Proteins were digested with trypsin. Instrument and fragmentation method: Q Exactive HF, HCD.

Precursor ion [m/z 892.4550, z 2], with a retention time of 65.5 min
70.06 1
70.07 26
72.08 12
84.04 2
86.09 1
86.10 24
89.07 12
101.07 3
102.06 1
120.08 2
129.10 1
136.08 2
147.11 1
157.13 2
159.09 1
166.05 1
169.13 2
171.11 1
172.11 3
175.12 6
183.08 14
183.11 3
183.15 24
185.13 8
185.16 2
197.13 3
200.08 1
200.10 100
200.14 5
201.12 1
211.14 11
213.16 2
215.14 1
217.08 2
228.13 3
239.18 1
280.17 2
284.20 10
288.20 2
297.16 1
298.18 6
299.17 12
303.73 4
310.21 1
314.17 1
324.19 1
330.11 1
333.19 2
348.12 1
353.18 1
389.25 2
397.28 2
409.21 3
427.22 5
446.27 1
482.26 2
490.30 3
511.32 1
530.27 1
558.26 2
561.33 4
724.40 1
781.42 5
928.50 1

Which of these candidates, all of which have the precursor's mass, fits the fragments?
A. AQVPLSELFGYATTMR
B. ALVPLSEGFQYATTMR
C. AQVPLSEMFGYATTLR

Selected: C, AQVPLSEMFGYATTLR.

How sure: 99%
Fragment assignments:
m/z 175.12: y1
m/z 288.20: y2
m/z 389.25: y3
m/z 490.30: y4
m/z 561.33: y5
m/z 724.40: y6
m/z 781.42: y7
m/z 928.50: y8
m/z 530.27: y9++
m/z 200.10: b2
m/z 299.17: b3
m/z 183.08: b2-NH3
m/z 172.11: a2
m/z 169.13: internal-VP-CO
m/z 183.11: internal-LS-H2O
m/z 183.15: internal-PL-CO
m/z 197.13: internal-VP
m/z 200.14: internal-QV-CO
m/z 201.12: internal-LS
m/z 211.14: internal-PL
m/z 215.14: internal-TL
m/z 217.08: internal-SE
m/z 228.13: internal-QV
m/z 280.17: internal-PLS-H2O
m/z 298.18: internal-PLS
m/z 310.21: internal-VPL
m/z 330.11: internal-SEM-H2O
m/z 348.12: internal-SEM
m/z 427.22: internal-PLSE
m/z 558.26: internal-PLSEM
m/z 70.07: immonium P
m/z 72.08: immonium V
m/z 84.04: immonium E-H2O
m/z 86.10: immonium L/I
m/z 101.07: immonium Q
m/z 102.06: immonium E
m/z 120.08: immonium F
m/z 136.08: immonium Y